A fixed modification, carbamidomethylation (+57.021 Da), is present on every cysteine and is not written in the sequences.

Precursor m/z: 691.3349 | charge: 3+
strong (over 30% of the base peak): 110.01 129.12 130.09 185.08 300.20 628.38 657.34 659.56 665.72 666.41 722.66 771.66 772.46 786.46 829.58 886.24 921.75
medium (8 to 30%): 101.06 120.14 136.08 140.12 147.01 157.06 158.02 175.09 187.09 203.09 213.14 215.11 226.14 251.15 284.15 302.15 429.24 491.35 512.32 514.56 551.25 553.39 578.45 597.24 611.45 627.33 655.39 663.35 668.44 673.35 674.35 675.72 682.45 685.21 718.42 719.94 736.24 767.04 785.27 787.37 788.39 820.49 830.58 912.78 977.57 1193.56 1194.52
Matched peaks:
110.01 → Imm-H
129.12 → y1-H2O
147.01 → y1
203.09 → a2
213.14 → b2-H2O
284.15 → b3-H2O
302.15 → b3
512.32 → b5-H2O
597.24 → y12++
665.72 → y13++
722.66 → y14++
820.49 → y16-H2O++
829.58 → y16++
886.24 → y17++
921.75 → y18++
977.57 → y10
1193.56 → y12
1194.52 → y12 13C
Peptide call: ETALDVLHSESSDRGGPSSK
Estimated probability: 0.99
Elemental formula: C84H138N26O35
Theoretical neutral mass: 2070.9818 Da
Species: Mus musculus
Measured neutral mass: 2070.983 Da

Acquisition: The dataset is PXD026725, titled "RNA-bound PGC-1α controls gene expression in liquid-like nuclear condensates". Sample from Mus musculus. The digest was prepared with trypsin. The fragment scans are low resolution (about ±0.5 m/z).